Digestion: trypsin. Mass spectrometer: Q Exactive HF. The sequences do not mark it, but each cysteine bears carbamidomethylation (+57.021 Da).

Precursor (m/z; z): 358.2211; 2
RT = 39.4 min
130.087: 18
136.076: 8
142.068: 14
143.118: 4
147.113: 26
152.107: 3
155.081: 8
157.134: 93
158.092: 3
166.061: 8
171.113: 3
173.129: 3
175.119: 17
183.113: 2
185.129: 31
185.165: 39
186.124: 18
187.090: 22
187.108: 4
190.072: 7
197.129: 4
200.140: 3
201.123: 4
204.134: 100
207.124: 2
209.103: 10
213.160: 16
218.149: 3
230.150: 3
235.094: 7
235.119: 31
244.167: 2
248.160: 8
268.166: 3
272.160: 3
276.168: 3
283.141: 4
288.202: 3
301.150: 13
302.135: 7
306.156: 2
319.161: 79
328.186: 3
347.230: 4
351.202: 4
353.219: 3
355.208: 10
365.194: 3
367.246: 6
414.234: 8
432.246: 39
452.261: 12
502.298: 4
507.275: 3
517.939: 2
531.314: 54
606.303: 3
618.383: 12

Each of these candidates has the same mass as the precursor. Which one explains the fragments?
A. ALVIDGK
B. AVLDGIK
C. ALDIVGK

The answer is A.

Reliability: very likely
Fragment ions: 130.087 -> y1-NH3, 147.113 -> y1, 157.134 -> a2, 185.129 -> b2, 185.165 -> int(LV-CO), 186.124 -> y2-H2O, 187.108 -> y2-NH3, 204.134 -> y2, 213.160 -> int(LV), 301.150 -> y3-H2O, 302.135 -> y3-NH3, 319.161 -> y3, 328.186 -> int(VID), 414.234 -> y4-H2O, 432.246 -> y4, 531.314 -> y5